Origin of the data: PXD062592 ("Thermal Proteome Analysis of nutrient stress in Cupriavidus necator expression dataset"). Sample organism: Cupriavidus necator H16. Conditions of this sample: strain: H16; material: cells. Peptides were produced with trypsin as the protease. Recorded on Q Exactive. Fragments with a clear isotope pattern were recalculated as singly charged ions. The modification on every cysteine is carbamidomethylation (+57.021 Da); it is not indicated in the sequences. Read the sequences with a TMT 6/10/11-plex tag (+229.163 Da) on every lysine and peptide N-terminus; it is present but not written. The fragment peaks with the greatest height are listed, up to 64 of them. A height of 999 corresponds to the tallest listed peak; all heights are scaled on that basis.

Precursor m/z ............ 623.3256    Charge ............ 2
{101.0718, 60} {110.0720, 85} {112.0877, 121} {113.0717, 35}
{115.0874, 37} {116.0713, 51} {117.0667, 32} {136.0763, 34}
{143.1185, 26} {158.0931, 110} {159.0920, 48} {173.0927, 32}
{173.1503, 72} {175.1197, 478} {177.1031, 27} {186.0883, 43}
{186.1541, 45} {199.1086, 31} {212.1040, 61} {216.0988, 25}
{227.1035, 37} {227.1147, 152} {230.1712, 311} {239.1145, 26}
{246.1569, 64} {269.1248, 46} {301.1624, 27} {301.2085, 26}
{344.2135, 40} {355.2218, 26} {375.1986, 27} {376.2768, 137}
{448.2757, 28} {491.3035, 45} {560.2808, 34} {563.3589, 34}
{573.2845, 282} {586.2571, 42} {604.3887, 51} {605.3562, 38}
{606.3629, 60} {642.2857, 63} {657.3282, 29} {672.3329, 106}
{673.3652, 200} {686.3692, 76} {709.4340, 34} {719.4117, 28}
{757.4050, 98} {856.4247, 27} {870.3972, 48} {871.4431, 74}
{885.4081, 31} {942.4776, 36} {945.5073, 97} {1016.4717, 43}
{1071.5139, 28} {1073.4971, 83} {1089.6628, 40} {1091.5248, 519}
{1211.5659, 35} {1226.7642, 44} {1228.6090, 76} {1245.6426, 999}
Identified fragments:
1245.6426 prec
175.1197 y1
230.1712 intact tag
573.2845 b3
673.3652 y6
112.0877 Imm-R-NH3
158.0931 y1-NH3
757.4050 b5
686.3692 b4
871.4431 b6
344.2135 b1
942.4776 b7
560.2808 y5
885.4081 y8-NH3
1071.5139 b8
375.1986 y3
Best match: NNDLANAER
How sure: firm
Bond coverage: 7 of 8
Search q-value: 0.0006
Taxon: Cupriavidus necator